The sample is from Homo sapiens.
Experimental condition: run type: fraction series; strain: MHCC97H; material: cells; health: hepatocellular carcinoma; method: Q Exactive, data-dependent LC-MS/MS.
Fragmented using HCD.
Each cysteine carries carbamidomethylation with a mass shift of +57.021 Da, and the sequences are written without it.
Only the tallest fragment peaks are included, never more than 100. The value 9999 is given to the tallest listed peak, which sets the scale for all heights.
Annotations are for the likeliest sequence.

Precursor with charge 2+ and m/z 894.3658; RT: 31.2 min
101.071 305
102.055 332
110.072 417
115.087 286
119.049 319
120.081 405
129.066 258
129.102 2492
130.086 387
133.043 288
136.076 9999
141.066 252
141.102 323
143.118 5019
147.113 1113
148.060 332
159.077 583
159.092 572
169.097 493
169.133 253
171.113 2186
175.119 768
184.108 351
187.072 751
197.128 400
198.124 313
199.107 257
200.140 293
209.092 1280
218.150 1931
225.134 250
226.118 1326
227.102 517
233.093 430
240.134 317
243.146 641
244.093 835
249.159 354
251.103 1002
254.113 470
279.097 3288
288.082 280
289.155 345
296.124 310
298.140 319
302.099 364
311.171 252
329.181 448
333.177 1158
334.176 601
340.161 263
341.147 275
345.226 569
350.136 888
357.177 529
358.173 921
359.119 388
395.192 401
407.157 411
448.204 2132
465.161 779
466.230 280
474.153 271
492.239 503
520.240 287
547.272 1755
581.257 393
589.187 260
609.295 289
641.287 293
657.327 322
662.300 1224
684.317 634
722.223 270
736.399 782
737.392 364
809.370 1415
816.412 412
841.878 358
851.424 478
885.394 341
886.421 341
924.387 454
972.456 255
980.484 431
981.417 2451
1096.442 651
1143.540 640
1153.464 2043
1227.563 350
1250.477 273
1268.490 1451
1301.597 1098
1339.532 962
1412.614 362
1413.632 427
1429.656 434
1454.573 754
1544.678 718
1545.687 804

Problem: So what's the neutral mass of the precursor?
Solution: Multiplying (m/z − 1.00728) by 2 gives a neutral mass of 1786.717 Da.

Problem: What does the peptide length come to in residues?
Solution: It has 17 residues.

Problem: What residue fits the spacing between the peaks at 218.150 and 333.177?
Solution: Between the peaks lies a gap of 115.027, matching aspartate (D), for which the residue mass is 115.027.

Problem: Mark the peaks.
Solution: 147.113 [y1 +K] | 218.150 [y2 +A] | 333.177 [y3 +D] | 448.204 [y4 +D] | 547.272 [y5 +V] | 662.300 [y6 +D] | 809.370 [y7 +F] | 924.387 [y8 +D] | 981.417 [y9 +G] | 1096.442 [y10 +D] | 1153.464 [y11 +G] | 1268.490 [y12 +D] | 1339.532 [y13 +A] | 171.113 [b2 +GI] | 334.176 [b3 +Y] | 520.240 [b5 +DA] | 129.102 [y1-H2O] | 130.086 [y1-NH3] | 200.140 [y2-H2O] | 1250.477 [y12-H2O] | 143.118 [a2] | 159.077 [int DA-CO] | 187.072 [int DA] | 244.093 [int ADG] | 251.103 [int YD-CO] | 279.097 [int YD] | 288.082 [int DGD] | 302.099 [int DAD] | 350.136 [int YDA] | 359.119 [int DADG] | 465.161 [int YDAD] | 120.081 [imm F] | 136.076 [imm Y]

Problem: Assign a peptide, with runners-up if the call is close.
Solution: GIYDADGDGDFDVDDAK
Reliability: almost certain, 99%

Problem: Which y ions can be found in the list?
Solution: y1, y2, y3, y4, y5, y6, y7, y8, y9, y10, y11, y12 and y13.